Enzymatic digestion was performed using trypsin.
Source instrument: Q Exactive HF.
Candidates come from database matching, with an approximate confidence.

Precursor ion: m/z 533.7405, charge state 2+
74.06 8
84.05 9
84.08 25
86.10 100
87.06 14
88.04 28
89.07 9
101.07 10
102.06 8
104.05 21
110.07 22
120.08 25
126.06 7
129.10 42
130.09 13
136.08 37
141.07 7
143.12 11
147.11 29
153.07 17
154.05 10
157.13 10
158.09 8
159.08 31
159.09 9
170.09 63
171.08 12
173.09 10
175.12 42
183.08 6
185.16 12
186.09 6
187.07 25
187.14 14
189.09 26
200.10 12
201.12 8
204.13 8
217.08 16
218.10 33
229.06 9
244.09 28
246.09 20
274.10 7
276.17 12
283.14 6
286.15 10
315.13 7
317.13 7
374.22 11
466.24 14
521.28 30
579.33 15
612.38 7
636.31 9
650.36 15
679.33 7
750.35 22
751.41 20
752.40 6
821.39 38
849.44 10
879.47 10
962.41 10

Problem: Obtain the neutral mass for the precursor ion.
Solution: 1065.466 Da, the result of (m/z minus 1.00728) times 2.

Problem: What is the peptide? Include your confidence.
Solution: NMANDFAQR
Confidence: high

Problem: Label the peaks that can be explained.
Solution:
  84.05 imm(Q-17)
  87.06 a1
  88.04 imm(D)
  101.07 imm(Q)
  104.05 imm(M)
  120.08 imm(F)
  158.09 y1-17
  175.12 y1
  218.10 a2
  229.06 b2-17
  246.09 b2
  286.15 y2-17
  317.13 b3
  374.22 y3
  521.28 y4
  636.31 y5
  750.35 y6
  821.39 y7

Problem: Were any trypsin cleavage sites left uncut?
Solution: The peptide contains none.

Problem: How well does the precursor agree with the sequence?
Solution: Expected m/z 533.7404; deviation +0.3 ppm.